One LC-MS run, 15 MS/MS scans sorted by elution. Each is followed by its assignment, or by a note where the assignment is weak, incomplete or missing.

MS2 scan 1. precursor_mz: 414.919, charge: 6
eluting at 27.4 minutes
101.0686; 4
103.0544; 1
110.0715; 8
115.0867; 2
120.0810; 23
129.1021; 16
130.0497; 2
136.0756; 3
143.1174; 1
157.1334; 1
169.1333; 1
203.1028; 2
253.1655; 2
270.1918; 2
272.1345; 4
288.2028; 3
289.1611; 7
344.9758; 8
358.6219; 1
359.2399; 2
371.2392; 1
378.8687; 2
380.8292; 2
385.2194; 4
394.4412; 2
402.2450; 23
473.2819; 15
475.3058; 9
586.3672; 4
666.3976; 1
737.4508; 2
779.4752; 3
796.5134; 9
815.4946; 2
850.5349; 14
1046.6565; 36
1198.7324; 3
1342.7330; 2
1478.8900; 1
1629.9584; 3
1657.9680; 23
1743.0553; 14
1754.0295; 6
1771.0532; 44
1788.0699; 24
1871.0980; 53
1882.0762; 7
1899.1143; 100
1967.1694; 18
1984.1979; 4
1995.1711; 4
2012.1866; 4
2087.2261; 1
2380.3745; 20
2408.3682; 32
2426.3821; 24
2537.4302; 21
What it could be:
- AARDNKKTRIIPRHLQLAIRN [fairly high]
Assignments: [(289.1611, "y2"), (402.2450, "y3"), (473.2819, "y4"), (586.3672, "y5"), (1657.9680, "b14"), (1771.0532, "b15"), (1899.1143, "b16"), (2012.1866, "b17"), (272.1345, "y2-17"), (385.2194, "y3-17"), (1754.0295, "b15-17"), (1882.0762, "b16-17"), (1995.1711, "b17-17"), (115.0867, "a2"), (1743.0553, "a15"), (1984.1979, "a17"), (270.1918, "int. RI"), (371.2392, "int. NKK"), (110.0715, "immonium H")]

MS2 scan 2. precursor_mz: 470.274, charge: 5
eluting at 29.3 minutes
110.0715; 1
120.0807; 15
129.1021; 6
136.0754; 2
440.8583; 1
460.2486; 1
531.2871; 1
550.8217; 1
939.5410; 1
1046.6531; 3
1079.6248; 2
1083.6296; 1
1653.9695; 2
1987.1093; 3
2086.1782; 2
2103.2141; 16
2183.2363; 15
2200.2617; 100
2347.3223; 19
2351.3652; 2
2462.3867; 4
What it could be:
- FPVGRVHRLLRKGHYAERVG [fairly high]
Assignments: [(460.2486, "y4"), (531.2871, "y5"), (2103.2141, "y18"), (2200.2617, "y19"), (440.8583, "y19^5+"), (1653.9695, "b14"), (1987.1093, "y17-17"), (2086.1782, "y18-17"), (2183.2363, "y19-17"), (2347.3223, "prec"), (110.0715, "immonium H"), (120.0807, "immonium F"), (136.0754, "immonium Y")]

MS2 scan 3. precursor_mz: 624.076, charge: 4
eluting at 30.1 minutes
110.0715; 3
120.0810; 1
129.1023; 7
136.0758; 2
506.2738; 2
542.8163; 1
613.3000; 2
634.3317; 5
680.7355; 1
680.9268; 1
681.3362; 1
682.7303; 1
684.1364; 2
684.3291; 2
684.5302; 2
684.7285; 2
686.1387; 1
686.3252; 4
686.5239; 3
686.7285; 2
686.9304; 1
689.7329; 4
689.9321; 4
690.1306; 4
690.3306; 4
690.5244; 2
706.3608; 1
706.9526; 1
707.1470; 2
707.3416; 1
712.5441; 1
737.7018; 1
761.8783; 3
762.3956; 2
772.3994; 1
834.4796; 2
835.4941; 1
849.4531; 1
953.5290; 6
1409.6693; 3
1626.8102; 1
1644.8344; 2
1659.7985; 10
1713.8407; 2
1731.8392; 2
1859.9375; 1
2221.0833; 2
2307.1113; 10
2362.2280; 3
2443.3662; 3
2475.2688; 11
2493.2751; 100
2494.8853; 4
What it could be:
- ALRYTTKHLNDETTSKQIRSM [fairly high]
Assignments: [(506.2738, "y4"), (634.3317, "y5"), (849.4531, "y7"), (1409.6693, "y12"), (761.8783, "y13^2+"), (1659.7985, "y14"), (834.4796, "b7"), (542.8163, "b9^2+"), (772.3994, "b13^2+"), (1644.8344, "b14"), (1731.8392, "b15"), (1859.9375, "b16"), (953.5290, "b8-18"), (1626.8102, "b14-18"), (1713.8407, "b15-18"), (2493.2751, "prec"), (110.0715, "immonium H"), (136.0758, "immonium Y")]

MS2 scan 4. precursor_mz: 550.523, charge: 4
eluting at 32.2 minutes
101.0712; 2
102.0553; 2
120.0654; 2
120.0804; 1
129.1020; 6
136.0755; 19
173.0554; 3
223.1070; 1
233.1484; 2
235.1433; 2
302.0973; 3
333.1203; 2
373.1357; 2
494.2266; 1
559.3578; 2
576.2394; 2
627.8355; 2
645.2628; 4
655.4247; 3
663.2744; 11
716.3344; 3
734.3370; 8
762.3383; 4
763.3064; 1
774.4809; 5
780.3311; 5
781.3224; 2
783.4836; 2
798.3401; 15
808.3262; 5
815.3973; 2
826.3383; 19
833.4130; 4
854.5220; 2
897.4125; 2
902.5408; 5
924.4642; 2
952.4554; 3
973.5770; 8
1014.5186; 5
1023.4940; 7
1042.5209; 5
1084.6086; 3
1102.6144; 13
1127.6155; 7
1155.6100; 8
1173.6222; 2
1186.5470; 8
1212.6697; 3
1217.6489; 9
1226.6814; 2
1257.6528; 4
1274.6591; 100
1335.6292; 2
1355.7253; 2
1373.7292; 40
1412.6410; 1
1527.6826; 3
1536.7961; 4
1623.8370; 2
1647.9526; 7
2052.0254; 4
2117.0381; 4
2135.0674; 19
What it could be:
- M(+15.99)GQKDSYVGDEAQSKRGILT [high]
Assignments: [(120.0654, "y1"), (233.1484, "y2"), (559.3578, "y5"), (774.4809, "y7"), (902.5408, "y8"), (973.5770, "y9"), (1102.6144, "y10"), (1217.6489, "y11"), (1274.6591, "y12"), (1373.7292, "y13"), (1536.7961, "y14"), (1623.8370, "y15"), (2052.0254, "y19"), (333.1203, "b3"), (576.2394, "b5"), (663.2744, "b6"), (826.3383, "b7"), (102.0553, "y1-18"), (1084.6086, "y10-18"), (1257.6528, "y12-17"), (1355.7253, "y13-18"), (645.2628, "b6-18"), (762.3383, "b7-64"), (808.3262, "b7-18"), (798.3401, "a7"), (173.0554, "int. GD"), (302.0973, "int. GDE"), (373.1357, "int. GDEA"), (494.2266, "int. KDSY"), (101.0712, "immonium Q"), (136.0755, "immonium Y")]
Looks chimeric with: EERLTWHAYPEDAENKEKESAKS [z=5] - b6 815.3973, b7 952.4554, b8 1023.4940, y12 1335.6292, b12 1527.6826

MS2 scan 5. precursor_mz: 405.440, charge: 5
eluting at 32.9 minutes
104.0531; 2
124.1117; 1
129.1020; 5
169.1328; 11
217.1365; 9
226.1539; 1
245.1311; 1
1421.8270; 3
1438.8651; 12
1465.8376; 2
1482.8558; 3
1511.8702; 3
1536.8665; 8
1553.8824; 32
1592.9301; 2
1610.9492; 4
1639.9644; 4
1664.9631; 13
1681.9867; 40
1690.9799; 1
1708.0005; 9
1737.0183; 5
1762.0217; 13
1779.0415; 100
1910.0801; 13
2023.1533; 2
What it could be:
- IMPKDIQLARRIRGERA [fairly high]
Assignments: [(1438.8651, "y12"), (1553.8824, "y13"), (1681.9867, "y14"), (1779.0415, "y15"), (1910.0801, "y16"), (245.1311, "b2"), (1421.8270, "y12-17"), (1536.8665, "y13-17"), (1664.9631, "y14-17"), (1762.0217, "y15-17"), (217.1365, "a2"), (2023.1533, "prec"), (226.1539, "int. PK"), (104.0531, "immonium M")]

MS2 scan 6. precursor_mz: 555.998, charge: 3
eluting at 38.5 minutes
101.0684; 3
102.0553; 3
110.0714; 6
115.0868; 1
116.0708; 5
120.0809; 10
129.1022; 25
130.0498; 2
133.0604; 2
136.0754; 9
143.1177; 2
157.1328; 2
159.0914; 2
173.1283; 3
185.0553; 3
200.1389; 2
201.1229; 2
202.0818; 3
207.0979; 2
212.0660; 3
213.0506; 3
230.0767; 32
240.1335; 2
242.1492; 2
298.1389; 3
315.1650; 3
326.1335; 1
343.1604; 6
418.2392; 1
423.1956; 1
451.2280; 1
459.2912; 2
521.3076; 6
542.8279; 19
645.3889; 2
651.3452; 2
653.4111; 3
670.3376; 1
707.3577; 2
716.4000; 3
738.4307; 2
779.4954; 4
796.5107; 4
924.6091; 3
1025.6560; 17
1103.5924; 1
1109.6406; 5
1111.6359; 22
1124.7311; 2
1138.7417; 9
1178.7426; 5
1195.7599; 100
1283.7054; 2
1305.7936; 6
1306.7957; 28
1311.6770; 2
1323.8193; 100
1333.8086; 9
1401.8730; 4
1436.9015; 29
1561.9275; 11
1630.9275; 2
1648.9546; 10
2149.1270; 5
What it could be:
- DNIQGITKPAIRRLA [high]
Assignments: [(796.5107, "y7"), (924.6091, "y8"), (1025.6560, "y9"), (1138.7417, "y10"), (1195.7599, "y11"), (1323.8193, "y12"), (1436.9015, "y13"), (230.0767, "b2"), (343.1604, "b3"), (1178.7426, "y11-17"), (1306.7957, "y12-17"), (653.4111, "y12-18^2+"), (212.0660, "b2-18"), (213.0506, "b2-17"), (326.1335, "b3-17"), (202.0818, "a2"), (315.1650, "a3"), (242.1492, "int. IQ")]

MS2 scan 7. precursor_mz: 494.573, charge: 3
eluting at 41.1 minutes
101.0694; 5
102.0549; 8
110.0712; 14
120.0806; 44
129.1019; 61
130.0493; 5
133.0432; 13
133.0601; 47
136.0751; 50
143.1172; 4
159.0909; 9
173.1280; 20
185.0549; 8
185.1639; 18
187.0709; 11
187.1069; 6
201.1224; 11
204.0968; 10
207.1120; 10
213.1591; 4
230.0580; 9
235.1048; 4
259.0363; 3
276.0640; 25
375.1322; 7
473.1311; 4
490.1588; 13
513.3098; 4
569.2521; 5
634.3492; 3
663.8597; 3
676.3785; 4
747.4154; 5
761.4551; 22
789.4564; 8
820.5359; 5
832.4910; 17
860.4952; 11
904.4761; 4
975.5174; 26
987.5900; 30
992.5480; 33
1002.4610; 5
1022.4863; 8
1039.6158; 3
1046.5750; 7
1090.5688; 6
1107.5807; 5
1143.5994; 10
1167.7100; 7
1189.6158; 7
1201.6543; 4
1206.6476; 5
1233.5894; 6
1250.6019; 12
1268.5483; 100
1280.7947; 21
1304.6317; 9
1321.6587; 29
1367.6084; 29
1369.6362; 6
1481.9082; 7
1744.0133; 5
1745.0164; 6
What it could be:
- C(+57.02)DVDIRKDLYAN [high]
Assignments: [(133.0601, "y1"), (204.0968, "y2"), (992.5480, "y8"), (1107.5807, "y9"), (1206.6476, "y10"), (1321.6587, "y11"), (276.0640, "b2"), (375.1322, "b3"), (490.1588, "b4"), (1002.4610, "b8"), (187.0709, "y2-17"), (975.5174, "y8-17"), (1189.6158, "y10-17"), (1304.6317, "y11-17"), (133.0432, "a1"), (513.3098, "int. DIRK"), (136.0751, "immonium Y")]

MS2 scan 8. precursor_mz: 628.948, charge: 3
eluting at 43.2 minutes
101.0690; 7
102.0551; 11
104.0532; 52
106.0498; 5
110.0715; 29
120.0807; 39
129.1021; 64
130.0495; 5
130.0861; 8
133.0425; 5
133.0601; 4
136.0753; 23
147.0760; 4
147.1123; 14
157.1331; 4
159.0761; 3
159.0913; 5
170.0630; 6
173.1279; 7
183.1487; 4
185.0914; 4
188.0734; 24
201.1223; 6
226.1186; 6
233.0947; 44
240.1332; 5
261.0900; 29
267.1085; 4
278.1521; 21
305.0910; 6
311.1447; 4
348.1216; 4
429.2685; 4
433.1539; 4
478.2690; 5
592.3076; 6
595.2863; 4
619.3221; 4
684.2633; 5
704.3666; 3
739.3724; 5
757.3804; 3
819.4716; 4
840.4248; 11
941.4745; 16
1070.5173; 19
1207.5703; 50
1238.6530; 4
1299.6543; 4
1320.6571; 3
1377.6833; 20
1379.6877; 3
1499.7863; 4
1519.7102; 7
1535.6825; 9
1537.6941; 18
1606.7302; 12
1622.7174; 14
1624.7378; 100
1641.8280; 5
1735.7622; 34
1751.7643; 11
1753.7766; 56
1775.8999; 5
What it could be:
- MESC(+57.02)GIHETTFNSIMK [high]
Assignments: [(147.1123, "y1"), (278.1521, "y2"), (478.2690, "y4"), (592.3076, "y5"), (739.3724, "y6"), (840.4248, "y7"), (941.4745, "y8"), (1070.5173, "y9"), (1207.5703, "y10"), (1320.6571, "y11"), (1377.6833, "y12"), (1537.6941, "y13"), (1624.7378, "y14"), (1753.7766, "y15"), (261.0900, "b2"), (348.1216, "b3"), (129.1021, "y1-18"), (130.0861, "y1-17"), (595.2863, "y10-18^2+"), (1519.7102, "y13-18"), (1606.7302, "y14-18"), (1735.7622, "y15-18"), (233.0947, "a2"), (173.1279, "int. SI-28"), (201.1223, "int. SI"), (267.1085, "int. HE"), (305.0910, "int. SC(+57.02)G"), (102.0551, "immonium E"), (104.0532, "immonium M"), (110.0715, "immonium H"), (120.0807, "immonium F"), (133.0425, "immonium C(cam)")]

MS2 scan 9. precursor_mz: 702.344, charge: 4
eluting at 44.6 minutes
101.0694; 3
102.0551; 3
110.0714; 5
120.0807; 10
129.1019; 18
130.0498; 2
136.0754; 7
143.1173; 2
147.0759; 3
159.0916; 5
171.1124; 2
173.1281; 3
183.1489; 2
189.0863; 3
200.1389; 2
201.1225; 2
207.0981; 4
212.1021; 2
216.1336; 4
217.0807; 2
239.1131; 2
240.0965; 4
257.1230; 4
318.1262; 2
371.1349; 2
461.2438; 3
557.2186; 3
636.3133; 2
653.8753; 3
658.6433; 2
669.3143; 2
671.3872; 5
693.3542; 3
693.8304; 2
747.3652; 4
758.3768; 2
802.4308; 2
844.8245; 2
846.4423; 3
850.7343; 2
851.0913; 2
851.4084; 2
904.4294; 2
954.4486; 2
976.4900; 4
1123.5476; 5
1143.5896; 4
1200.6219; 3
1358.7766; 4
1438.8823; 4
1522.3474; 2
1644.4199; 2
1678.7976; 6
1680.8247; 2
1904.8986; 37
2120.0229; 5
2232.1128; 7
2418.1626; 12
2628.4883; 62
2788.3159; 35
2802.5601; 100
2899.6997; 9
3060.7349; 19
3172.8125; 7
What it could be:
- QQMWISKPEYDEAGPSIVHRKC(+57.02)F [fairly high]
Assignments: [(747.3652, "y5"), (846.4423, "y6"), (1143.5896, "y9"), (1200.6219, "y10"), (758.3768, "y13^2+"), (1678.7976, "y14"), (904.4294, "y15^2+"), (1904.8986, "y16"), (2120.0229, "y18"), (850.7343, "y21^3+"), (257.1230, "b2"), (239.1131, "b2-18"), (240.0965, "b2-17"), (371.1349, "b3-17"), (557.2186, "b4-17"), (669.3143, "b5-18"), (101.0694, "a1"), (102.0551, "immonium E"), (110.0714, "immonium H"), (120.0807, "immonium F"), (136.0754, "immonium Y"), (159.0916, "immonium W")]

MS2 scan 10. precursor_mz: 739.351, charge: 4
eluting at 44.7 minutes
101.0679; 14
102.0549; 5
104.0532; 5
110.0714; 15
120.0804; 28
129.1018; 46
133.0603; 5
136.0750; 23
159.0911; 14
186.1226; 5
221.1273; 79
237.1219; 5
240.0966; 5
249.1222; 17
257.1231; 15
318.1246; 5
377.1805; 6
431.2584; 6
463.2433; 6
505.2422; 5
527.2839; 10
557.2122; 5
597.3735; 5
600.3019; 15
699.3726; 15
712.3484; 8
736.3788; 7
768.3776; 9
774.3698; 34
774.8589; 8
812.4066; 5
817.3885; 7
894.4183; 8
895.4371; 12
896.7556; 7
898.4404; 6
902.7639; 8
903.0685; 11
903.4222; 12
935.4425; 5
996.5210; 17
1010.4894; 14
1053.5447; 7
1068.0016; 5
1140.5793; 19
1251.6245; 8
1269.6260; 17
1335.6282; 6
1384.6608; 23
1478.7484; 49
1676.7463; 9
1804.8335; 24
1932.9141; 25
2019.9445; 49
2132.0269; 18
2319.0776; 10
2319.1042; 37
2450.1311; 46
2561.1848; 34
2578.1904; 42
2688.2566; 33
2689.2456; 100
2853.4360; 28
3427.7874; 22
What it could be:
- TFQQMWISKQEYDESGPSIVHRKC(+57.02) [high]
Assignments: [(463.2433, "y3"), (600.3019, "y4"), (699.3726, "y5"), (996.5210, "y8"), (1053.5447, "y9"), (527.2839, "y9^2+"), (1140.5793, "y10"), (1269.6260, "y11"), (1384.6608, "y12"), (774.3698, "y13^2+"), (1676.7463, "y14"), (1804.8335, "y15"), (1932.9141, "y16"), (2019.9445, "y17"), (1010.4894, "y17^2+"), (2319.1042, "y19"), (2450.1311, "y20"), (817.3885, "y20^3+"), (2578.1904, "y21"), (902.7639, "y22^3+"), (249.1222, "b2"), (377.1805, "b3"), (505.2422, "b4"), (935.4425, "b7"), (1251.6245, "y11-18"), (894.4183, "y15-17^2+"), (2561.1848, "y21-17"), (2688.2566, "y22-18"), (2689.2456, "y22-17"), (221.1273, "a2"), (257.1231, "int. QQ"), (318.1246, "int. MW"), (102.0549, "immonium E"), (104.0532, "immonium M"), (110.0714, "immonium H"), (120.0804, "immonium F"), (136.0750, "immonium Y"), (159.0911, "immonium W")]

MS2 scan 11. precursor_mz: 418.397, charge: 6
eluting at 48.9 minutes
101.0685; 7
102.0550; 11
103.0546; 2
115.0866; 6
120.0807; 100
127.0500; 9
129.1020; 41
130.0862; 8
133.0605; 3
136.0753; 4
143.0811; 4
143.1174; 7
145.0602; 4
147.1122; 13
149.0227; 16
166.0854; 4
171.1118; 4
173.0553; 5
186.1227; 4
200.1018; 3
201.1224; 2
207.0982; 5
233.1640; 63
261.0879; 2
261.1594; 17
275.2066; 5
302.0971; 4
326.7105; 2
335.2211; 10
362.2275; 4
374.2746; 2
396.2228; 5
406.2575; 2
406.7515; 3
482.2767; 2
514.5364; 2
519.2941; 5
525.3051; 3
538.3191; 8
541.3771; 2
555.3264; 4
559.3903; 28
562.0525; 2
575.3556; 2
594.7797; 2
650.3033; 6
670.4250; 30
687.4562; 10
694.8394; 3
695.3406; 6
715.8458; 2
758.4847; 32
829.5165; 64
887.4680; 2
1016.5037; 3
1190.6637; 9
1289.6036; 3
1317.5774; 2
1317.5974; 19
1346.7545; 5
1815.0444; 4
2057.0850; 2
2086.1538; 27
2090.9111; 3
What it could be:
- FLGDEETVRKAMEAVAAQGKVKK [fairly high]
Assignments: [(147.1122, "y1"), (275.2066, "y2"), (374.2746, "y3"), (559.3903, "y5"), (758.4847, "y7"), (829.5165, "y8"), (1815.0444, "y17"), (261.1594, "b2"), (129.1020, "y1-18"), (130.0862, "y1-17"), (670.4250, "y6-17"), (406.7515, "y8-17^2+"), (233.1640, "a2"), (115.0866, "int. AA-28"), (143.0811, "int. AA"), (143.1174, "int. LG-28"), (145.0602, "int. GD-28"), (171.1118, "int. LG"), (173.0553, "int. GD"), (186.1227, "int. GK"), (200.1018, "int. AQ"), (201.1224, "int. TV"), (261.0879, "int. ME"), (302.0971, "int. GDE"), (102.0550, "immonium E"), (120.0807, "immonium F")]

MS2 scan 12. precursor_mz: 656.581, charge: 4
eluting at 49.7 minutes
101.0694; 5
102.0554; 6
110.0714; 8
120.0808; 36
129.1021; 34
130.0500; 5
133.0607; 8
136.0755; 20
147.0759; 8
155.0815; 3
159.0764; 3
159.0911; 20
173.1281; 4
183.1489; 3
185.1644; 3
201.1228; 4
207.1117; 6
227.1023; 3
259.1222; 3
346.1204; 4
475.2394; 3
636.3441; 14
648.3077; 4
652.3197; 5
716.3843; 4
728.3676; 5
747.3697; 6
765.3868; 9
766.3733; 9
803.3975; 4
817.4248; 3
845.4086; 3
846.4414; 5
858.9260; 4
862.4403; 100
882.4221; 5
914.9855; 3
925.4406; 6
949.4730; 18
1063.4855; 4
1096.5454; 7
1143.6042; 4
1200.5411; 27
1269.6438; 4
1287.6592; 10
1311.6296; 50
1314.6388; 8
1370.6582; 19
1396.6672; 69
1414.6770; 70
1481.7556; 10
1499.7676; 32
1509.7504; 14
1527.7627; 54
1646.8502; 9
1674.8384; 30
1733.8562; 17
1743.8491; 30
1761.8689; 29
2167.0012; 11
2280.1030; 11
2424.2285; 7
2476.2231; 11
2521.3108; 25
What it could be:
- (+42.01)-SRGSSAGFDRHITIFSPEGRLYQ [high]
Assignments: [(147.0759, "y1"), (636.3441, "y5"), (765.3868, "y6"), (862.4403, "y7"), (949.4730, "y8"), (475.2394, "y8^2+"), (1096.5454, "y9"), (130.0500, "b1"), (259.1222, "b5^2+"), (1063.4855, "b10"), (1200.5411, "b11"), (1414.6770, "b13"), (1527.7627, "b14"), (1674.8384, "b15"), (1761.8689, "b16"), (747.3697, "y6-18"), (845.4086, "y7-17"), (2476.2231, "y22-18"), (648.3077, "b12-18^2+"), (1396.6672, "b13-18"), (1509.7504, "b14-18"), (1743.8491, "b16-18"), (102.0554, "a1"), (1499.7676, "a14"), (652.3197, "prec-17^4+"), (159.0764, "int. SA"), (227.1023, "int. PE"), (101.0694, "immonium Q"), (110.0714, "immonium H"), (120.0808, "immonium F"), (136.0755, "immonium Y")]

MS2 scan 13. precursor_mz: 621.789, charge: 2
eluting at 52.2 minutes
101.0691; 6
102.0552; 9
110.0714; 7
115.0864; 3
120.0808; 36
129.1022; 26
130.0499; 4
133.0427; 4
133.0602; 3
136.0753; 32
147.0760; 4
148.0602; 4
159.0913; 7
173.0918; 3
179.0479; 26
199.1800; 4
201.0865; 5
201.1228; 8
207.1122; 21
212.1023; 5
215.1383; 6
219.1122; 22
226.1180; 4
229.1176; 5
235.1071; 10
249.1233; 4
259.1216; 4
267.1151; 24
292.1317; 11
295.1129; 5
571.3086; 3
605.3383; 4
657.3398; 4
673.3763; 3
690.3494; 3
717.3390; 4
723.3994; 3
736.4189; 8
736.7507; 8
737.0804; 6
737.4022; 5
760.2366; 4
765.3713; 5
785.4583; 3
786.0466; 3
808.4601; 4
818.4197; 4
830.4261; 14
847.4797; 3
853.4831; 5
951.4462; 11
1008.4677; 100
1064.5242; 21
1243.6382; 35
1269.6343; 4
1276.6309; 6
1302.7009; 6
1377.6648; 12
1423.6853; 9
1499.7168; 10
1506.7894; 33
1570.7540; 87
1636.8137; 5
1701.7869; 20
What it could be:
- FSPNRYWLC(+57.02) [low]
Assignments: [(179.0479, "y1"), (292.1317, "y2"), (1008.4677, "y7"), (235.1071, "b2"), (765.3713, "b6"), (951.4462, "b7"), (1064.5242, "b8"), (207.1122, "a2"), (830.4261, "int. PNRYWL"), (120.0808, "immonium F"), (133.0427, "immonium C(cam)"), (136.0753, "immonium Y"), (159.0913, "immonium W")]

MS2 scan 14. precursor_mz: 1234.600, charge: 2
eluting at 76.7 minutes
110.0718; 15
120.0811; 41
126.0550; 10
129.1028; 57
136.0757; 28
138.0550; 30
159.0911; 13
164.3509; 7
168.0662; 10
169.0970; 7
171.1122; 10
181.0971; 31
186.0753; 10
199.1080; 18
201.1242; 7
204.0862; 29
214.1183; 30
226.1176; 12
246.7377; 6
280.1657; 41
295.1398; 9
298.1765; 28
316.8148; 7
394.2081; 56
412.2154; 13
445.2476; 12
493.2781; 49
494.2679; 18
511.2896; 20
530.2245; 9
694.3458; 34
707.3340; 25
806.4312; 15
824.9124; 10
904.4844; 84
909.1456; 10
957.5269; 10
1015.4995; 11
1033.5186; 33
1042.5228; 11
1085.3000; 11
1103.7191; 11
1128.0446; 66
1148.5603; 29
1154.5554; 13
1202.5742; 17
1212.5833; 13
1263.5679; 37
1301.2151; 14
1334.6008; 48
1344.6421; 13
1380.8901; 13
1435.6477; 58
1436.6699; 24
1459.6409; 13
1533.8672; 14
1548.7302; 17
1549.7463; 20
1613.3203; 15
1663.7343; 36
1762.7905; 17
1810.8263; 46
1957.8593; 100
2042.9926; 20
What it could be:
- VNPTVFFDITADDEPLGRVSFE [high]
Assignments: [(694.3458, "y6"), (904.4844, "y8"), (1148.5603, "y10"), (1263.5679, "y11"), (1334.6008, "y12"), (1548.7302, "y14"), (1663.7343, "y15"), (1810.8263, "y16"), (1128.0446, "y20^2+"), (214.1183, "b2"), (412.2154, "b4"), (511.2896, "b5"), (1033.5186, "b9"), (1435.6477, "b13"), (394.2081, "b4-18"), (493.2781, "b5-18"), (494.2679, "b5-17"), (1015.4995, "b9-18"), (171.1122, "int. LG"), (181.0971, "int. PT-18"), (199.1080, "int. PT"), (295.1398, "int. FF"), (707.3340, "int. PTVFFD"), (120.0811, "immonium F"), (1549.7463, "y14 M+1")]

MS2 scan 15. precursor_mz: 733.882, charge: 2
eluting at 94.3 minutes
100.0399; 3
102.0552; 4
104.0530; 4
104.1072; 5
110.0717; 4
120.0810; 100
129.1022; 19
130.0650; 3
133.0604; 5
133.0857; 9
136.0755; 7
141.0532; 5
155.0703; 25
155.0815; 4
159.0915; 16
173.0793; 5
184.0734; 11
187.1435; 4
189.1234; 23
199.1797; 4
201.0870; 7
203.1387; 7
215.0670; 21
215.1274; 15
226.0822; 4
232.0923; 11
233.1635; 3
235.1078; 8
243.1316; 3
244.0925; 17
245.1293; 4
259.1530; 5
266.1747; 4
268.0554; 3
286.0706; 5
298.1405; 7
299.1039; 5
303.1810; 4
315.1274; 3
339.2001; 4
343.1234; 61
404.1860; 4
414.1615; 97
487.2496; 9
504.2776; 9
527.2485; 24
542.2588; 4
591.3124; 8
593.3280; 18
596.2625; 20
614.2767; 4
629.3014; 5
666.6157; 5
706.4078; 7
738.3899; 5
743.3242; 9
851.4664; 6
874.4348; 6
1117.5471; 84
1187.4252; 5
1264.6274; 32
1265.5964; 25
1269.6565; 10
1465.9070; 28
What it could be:
- (+42.01)-GDQALSFLKDFLA [high]
Assignments: [(203.1387, "y2"), (593.3280, "y5"), (706.4078, "y6"), (100.0399, "b1"), (215.0670, "b2"), (343.1234, "b3"), (414.1615, "b4"), (527.2485, "b5"), (614.2767, "b6"), (874.4348, "b8"), (1117.5471, "b10"), (1264.6274, "b11"), (596.2625, "b6-18"), (743.3242, "b7-18"), (315.1274, "a3"), (235.1078, "int. SF"), (244.0925, "int. DQ"), (504.2776, "int. FLKD"), (120.0810, "immonium F")]

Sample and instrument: Biological source: Mus musculus. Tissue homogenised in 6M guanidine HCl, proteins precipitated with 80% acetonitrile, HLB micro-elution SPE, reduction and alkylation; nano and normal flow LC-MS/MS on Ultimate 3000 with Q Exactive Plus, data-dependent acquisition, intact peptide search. The sample: extract: 80% acetonitrile supernatant, HLB solid phase extraction, reduced and alkylated peptides. The peptides went into the measurement without being digested by a protease.